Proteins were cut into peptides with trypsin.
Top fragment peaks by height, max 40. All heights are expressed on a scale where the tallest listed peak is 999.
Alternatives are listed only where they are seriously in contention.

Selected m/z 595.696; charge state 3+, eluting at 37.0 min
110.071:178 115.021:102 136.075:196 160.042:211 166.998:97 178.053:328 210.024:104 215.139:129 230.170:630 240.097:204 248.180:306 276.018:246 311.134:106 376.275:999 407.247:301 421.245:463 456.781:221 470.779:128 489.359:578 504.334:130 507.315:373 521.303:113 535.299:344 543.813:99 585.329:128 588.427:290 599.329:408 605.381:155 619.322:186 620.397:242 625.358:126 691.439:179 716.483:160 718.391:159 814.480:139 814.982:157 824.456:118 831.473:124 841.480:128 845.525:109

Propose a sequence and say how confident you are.
1) (tmt)-RQQAQVEQVLK(tmt) 0.99

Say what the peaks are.
230.170 → cleaved tag
376.275 → y1+
421.245 → b5++
470.779 → b6++
489.359 → y2+
535.299 → b7++
588.427 → y3+
599.329 → b8++
625.358 → b3-NH3+
716.483 → y4+
824.456 → b5-NH3+
841.480 → b5+
845.525 → y5+

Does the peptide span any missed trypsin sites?
1 altogether: after R1.

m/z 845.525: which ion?
m/z 845.525, ion y5+, the last 5 residues (EQVLK), charge 1+.

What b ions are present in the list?
b5, b6, b7 and b8.

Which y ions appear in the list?
y1, y2, y3, y4 and y5.